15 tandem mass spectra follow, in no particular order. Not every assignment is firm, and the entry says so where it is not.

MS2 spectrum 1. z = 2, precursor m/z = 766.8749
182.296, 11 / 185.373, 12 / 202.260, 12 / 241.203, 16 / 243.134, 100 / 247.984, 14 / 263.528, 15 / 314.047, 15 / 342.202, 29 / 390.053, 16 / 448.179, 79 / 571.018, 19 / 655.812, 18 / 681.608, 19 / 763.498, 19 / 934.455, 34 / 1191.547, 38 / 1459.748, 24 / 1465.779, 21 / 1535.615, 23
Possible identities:
1) LEVAGETESDLNQK	tentative, 60%
2) anything else	tentative, 40%
Interpreted peaks: 243.134 b2, 342.202 b3, 934.455 y8, 1191.547 y11

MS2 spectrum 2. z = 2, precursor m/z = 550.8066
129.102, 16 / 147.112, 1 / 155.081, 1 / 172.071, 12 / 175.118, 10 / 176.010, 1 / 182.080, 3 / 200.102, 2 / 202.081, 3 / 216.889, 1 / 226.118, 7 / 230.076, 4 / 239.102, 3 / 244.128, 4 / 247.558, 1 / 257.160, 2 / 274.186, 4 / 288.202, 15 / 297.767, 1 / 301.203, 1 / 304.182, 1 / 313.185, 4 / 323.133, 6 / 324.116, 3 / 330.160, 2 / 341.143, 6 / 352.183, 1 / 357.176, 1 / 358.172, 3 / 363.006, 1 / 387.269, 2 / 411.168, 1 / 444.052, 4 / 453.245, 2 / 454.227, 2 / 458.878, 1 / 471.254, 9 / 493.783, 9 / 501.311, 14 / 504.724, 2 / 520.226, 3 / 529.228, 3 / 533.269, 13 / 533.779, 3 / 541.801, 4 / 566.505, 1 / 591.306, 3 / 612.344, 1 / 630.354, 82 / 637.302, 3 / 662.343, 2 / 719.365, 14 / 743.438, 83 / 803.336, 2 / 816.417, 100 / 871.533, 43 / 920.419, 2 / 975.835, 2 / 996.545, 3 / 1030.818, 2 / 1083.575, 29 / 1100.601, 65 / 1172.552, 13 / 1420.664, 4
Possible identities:
1) NDKIENIVR	confident, 99%
PTMs: none
Bonds covered: 8 of 8
Source protein: Protein TIC 214 (TIC214, P56785)
Species: Arabidopsis thaliana
Interpreted peaks: 175.118 y1, 202.081 a2, 230.076 b2, 244.128 int. DK, 257.160 y2-NH3, 274.186 y2, 341.143 b3-NH3, 357.176 int. IEN, 358.172 b3, 387.269 y3, 453.245 b4-H2O, 454.227 b4-NH3, 471.254 b4, 493.783 y8^2+, 501.311 y4, 541.801 p-H2O^2+, 612.344 y5-H2O, 630.354 y5, 743.438 y6, 871.533 y7, 1100.601 p

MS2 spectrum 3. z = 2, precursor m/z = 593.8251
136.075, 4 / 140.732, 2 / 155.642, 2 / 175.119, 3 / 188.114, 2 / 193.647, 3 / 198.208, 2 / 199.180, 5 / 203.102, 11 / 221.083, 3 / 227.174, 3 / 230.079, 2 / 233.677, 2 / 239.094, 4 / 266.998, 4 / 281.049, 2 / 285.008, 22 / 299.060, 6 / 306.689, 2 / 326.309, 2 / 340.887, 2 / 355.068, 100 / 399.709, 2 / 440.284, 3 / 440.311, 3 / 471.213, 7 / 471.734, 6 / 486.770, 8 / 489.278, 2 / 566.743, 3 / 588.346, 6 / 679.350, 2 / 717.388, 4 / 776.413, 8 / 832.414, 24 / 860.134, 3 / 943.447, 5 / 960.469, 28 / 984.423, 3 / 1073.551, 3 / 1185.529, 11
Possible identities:
1) LLQDEVNSLR	confident, 99%
PTMs: none
Bonds covered: 7 of 9
Interpreted peaks: 175.119 y1, 199.180 a2, 227.174 b2, 471.734 y8-H2O^2+, 489.278 y4, 588.346 y5, 717.388 y6, 832.414 y7, 943.447 y8-NH3, 960.469 y8, 1073.551 y9

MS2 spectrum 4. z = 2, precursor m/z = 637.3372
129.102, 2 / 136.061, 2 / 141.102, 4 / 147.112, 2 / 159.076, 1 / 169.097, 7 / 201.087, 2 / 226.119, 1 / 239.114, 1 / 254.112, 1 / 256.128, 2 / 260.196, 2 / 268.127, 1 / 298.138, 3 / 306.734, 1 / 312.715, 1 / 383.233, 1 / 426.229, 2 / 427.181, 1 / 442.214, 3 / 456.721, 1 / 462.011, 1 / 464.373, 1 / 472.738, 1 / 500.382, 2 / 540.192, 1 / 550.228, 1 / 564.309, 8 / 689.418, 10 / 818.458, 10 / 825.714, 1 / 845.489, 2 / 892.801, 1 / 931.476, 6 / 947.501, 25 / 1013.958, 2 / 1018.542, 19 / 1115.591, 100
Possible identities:
1) ASPSPSSITDAIK	fairly confident, 85%
2) anything else	doubtful, 15%
PTMs: none
Bonds covered: 4 of 12
Interpreted peaks: 129.102 y1-H2O, 147.112 y1, 159.076 b2, 256.128 b3, 260.196 y2, 1018.542 y10, 1115.591 y11

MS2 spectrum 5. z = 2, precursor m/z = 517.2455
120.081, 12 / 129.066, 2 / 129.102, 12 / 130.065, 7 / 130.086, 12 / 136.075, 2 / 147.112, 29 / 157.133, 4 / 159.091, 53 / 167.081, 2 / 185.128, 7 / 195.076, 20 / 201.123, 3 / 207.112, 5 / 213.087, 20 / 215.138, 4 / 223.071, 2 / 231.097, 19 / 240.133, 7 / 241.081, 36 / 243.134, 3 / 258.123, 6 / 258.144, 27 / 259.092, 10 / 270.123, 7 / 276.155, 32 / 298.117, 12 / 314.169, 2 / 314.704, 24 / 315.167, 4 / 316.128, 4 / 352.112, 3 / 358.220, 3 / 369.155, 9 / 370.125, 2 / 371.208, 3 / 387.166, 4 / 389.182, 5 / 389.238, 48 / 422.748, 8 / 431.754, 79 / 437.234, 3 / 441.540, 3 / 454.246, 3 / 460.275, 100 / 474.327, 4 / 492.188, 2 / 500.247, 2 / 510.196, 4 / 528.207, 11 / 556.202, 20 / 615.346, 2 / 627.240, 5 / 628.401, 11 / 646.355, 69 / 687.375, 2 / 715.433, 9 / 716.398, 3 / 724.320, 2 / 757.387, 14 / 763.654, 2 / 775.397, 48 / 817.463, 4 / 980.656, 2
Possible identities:
1) EEEWALEK	confident, 99%
PTMs: none
Bonds covered: 6 of 7
Source protein: Large ribosomal subunit protein uL30y (RPL7B, P60040)
Species: Arabidopsis thaliana
Interpreted peaks: 129.102 y1-H2O, 130.086 y1-NH3, 147.112 y1, 157.133 int. AL-CO, 159.091 imm W, 185.128 int. AL, 215.138 int. LE-CO, 231.097 a2, 241.081 b2-H2O, 243.134 int. LE, 258.123 int. WA, 258.144 y2-H2O, 259.092 b2, 276.155 y2, 298.117 int. EW-H2O, 314.169 int. ALE, 315.167 y5-NH3^2+, 316.128 int. EW, 369.155 int. EWA-H2O, 370.125 b3-H2O, 371.208 int. WAL, 387.166 int. EWA, 389.238 y3, 460.275 y4, 500.247 int. EWAL, 556.202 b4-H2O, 627.240 b5-H2O, 646.355 y5, 757.387 y6-H2O, 775.397 y6

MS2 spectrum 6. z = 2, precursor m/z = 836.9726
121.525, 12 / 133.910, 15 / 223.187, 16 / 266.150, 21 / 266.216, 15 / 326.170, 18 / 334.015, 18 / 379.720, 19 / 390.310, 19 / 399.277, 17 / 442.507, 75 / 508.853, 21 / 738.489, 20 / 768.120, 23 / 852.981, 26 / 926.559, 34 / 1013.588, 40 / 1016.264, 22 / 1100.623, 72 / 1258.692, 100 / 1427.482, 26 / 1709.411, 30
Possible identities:
1) LTSLSASSPVEIILDK	fairly confident, 90%
PTMs: none
Bonds covered: 4 of 15
Interpreted peaks: 326.170 int. PVE, 926.559 y8, 1013.588 y9, 1100.623 y10, 1258.692 y12

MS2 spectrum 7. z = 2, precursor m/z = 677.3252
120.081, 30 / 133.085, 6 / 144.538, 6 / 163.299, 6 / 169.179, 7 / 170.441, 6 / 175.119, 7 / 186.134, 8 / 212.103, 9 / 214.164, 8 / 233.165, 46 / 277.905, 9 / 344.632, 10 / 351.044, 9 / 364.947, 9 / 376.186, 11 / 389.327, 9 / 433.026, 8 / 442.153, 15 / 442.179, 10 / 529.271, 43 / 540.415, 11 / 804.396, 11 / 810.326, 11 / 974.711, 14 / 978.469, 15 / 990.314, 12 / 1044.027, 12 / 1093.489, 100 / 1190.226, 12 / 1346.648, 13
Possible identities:
1) FLDSSGAFPEQR	fairly confident, 90%
PTMs: none
Bonds covered: 5 of 11
Interpreted peaks: 120.081 imm F, 175.119 y1, 233.165 a2, 376.186 b3, 529.271 y4, 804.396 y7, 978.469 y9, 1093.489 y10

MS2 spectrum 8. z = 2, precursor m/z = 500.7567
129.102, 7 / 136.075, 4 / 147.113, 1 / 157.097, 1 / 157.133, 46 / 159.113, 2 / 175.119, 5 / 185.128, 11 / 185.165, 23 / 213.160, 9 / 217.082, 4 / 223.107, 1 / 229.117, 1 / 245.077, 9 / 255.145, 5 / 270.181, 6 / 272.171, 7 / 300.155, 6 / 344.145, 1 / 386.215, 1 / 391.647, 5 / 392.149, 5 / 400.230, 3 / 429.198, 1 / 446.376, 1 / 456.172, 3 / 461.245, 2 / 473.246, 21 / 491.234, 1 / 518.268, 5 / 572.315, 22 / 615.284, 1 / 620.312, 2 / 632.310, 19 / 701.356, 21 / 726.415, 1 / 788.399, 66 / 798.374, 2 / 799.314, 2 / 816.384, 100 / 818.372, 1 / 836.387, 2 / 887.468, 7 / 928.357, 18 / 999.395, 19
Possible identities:
1) AIDEVSNPR	confident, 99%
PTMs: none
Bonds covered: 7 of 8
Interpreted peaks: 157.133 a2, 175.119 y1, 185.128 b2, 217.082 int. DE-CO, 229.117 int. ID, 245.077 int. DE, 255.145 y2-NH3, 272.171 y2, 300.155 b3, 344.145 int. DEV, 386.215 y3, 429.198 b4, 473.246 y4, 572.315 y5, 701.356 y6, 798.374 y7-H2O, 816.384 y7

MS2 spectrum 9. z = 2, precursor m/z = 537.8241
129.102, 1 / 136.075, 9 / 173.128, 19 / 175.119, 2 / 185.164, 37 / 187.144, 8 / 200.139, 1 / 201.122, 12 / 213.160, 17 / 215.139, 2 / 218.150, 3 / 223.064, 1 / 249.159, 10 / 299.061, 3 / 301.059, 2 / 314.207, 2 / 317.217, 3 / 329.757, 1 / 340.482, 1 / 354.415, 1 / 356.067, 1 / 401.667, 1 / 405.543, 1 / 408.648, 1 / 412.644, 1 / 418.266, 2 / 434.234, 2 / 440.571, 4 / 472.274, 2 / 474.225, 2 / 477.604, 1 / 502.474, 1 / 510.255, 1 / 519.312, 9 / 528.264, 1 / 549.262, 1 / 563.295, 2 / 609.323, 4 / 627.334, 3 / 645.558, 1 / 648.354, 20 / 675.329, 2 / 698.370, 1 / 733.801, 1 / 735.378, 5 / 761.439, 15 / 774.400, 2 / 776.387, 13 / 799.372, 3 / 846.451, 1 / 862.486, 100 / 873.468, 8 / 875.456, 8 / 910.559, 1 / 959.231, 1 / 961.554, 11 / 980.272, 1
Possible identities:
1) IVTLETTVAK	confident, 99%
PTMs: none
Bonds covered: 8 of 9
Interpreted peaks: 129.102 y1-H2O, 185.164 a2, 187.144 int. TL-CO, 200.139 y2-H2O, 201.122 y2-NH3, 213.160 b2, 215.139 int. TL, 218.150 y2, 314.207 b3, 317.217 y3, 418.266 y4, 472.274 y9-H2O^2+, 519.312 y5, 648.354 y6, 761.439 y7, 862.486 y8, 961.554 y9

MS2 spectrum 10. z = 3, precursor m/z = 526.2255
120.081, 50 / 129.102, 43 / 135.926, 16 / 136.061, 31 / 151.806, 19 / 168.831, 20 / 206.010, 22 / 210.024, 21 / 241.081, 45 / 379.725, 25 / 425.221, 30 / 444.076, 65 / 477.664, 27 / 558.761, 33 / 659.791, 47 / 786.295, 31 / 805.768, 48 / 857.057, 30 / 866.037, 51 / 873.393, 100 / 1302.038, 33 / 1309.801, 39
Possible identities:
1) EESDDKFWDFMK	fairly confident, 90%
PTMs: none
Bonds covered: 4 of 11
Interpreted peaks: 120.081 imm F, 129.102 y1-H2O, 241.081 b2-H2O, 425.221 y3, 558.761 y8^2+, 659.791 y10^2+, 873.393 y6

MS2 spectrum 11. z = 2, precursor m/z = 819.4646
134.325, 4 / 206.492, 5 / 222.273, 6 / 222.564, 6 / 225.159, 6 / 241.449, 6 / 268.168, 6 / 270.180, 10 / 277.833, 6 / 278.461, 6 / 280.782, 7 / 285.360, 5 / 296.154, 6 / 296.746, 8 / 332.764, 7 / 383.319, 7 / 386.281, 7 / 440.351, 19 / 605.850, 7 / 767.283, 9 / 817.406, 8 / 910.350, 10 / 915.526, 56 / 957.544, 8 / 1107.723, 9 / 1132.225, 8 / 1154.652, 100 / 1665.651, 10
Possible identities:
1) GLVVDPAAPTTSIQLR	tentative, 60%
2) anything else	tentative, 40%
Interpreted peaks: 270.180 b3, 915.526 y8, 1154.652 y11

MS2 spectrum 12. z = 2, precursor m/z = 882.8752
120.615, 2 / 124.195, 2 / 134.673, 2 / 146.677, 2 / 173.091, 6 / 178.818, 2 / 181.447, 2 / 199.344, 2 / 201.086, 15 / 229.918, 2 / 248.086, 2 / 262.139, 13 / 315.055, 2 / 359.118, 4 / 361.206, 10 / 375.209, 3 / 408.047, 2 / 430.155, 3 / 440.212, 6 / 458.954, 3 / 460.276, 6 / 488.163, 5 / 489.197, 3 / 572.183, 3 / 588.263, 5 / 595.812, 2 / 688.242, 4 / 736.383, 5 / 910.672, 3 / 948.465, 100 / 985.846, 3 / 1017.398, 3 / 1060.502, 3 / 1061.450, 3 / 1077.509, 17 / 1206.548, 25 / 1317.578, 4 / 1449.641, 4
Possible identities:
1) AEDDQEEPDFEVVDK	confident, 99%
PTMs: none
Bonds covered: 9 of 14
Interpreted peaks: 173.091 a2, 201.086 b2, 262.139 y2, 359.118 int. DDQ, 361.206 y3, 460.276 y4, 488.163 int. EDDQ, 489.197 int. EPDF, 588.263 int. PDFEV, 688.242 b6, 736.383 y6, 948.465 y8, 1077.509 y9, 1206.548 y10, 1317.578 y11-NH3, 1449.641 y12

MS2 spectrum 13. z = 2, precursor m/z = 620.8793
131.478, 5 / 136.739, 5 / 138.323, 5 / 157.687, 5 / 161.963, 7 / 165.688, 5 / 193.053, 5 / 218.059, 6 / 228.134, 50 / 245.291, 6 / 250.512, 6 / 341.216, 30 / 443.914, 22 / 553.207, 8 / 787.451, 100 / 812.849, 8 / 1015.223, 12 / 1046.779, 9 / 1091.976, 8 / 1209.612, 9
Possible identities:
1) LNLIPIESTLK	fairly confident, 90%
PTMs: none
Bonds covered: 3 of 10
Interpreted peaks: 228.134 b2, 341.216 b3, 787.451 y7

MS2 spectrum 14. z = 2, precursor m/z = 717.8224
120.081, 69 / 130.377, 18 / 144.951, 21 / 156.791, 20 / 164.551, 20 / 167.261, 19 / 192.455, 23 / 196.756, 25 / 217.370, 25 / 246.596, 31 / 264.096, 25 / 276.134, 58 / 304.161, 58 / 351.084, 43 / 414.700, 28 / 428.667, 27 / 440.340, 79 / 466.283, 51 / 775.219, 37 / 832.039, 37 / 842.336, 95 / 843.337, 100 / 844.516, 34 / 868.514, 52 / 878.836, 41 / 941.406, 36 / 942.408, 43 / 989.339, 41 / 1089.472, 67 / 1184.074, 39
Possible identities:
1) AGFAFVYMEDER	fairly confident, 90%
PTMs: none
Bonds covered: 4 of 11
Interpreted peaks: 120.081 imm F, 276.134 b3, 304.161 y2, 842.336 y6, 843.337 y6 M+1, 941.406 y7, 942.408 y7 M+1

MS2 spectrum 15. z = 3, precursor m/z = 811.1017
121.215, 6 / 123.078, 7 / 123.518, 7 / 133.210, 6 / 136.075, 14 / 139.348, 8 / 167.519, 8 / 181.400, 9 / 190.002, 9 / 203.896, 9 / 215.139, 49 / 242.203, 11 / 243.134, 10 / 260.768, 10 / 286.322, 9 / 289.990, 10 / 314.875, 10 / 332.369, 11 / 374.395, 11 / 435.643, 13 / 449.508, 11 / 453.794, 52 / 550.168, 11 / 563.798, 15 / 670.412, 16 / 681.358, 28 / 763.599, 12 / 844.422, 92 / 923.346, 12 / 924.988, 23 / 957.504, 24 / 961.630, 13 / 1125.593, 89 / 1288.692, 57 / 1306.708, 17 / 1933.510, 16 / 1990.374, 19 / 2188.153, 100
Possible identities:
1) EILDLLDHPFLPALYASFQTK	fairly confident, 90%
PTMs: none
Bonds covered: 5 of 20
Interpreted peaks: 136.075 imm Y, 215.139 a2, 243.134 b2, 681.358 y6, 844.422 y7, 957.504 y8, 1125.593 y10, 1288.692 b11-H2O, 1306.708 b11

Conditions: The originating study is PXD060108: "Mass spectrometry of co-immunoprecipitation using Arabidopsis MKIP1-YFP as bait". The sample material stems from Arabidopsis thaliana. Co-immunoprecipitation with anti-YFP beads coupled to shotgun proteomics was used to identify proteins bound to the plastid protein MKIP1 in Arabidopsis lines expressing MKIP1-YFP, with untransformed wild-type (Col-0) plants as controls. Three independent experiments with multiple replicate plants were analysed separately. Digested with trypsin. Recorded on Q Exactive. Processing: isotope clusters collapsed and converted to charge 1; other peaks left as measured.